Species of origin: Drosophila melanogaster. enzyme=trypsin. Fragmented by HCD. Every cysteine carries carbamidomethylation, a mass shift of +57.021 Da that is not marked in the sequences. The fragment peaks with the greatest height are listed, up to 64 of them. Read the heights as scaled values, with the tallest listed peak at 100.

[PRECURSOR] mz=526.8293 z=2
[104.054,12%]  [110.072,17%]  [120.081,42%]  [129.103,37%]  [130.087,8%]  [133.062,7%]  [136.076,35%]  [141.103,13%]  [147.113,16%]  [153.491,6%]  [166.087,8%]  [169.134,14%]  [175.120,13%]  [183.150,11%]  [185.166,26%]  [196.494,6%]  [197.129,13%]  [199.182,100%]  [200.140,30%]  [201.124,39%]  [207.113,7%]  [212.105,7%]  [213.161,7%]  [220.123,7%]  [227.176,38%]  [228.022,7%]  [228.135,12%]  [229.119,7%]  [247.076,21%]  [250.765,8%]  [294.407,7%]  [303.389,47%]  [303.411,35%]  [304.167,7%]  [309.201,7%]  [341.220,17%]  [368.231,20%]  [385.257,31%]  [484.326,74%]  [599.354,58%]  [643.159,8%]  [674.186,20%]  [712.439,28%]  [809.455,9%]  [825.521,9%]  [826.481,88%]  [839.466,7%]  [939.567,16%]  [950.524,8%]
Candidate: LLNIDVPLR, 0.99
PTMs: none
Intensity explained: 57%
From protein: Complex I-49kD (ND-49, Q9V4E0)
Position in protein: 163-171
Protein's organism: Drosophila melanogaster
Identified fragments: 169.134 = VP-CO internal; 175.120 = y1; 197.129 = VP internal; 199.182 = a2; 200.140 = LN-CO internal; 201.124 = ID-CO internal; 227.176 = b2; 228.135 = LN internal; 229.119 = ID internal; 341.220 = b3; 368.231 = y3-NH3; 385.257 = y3; 484.326 = y4; 599.354 = y5; 712.439 = y6; 809.455 = y7-NH3; 826.481 = y7; 939.567 = y8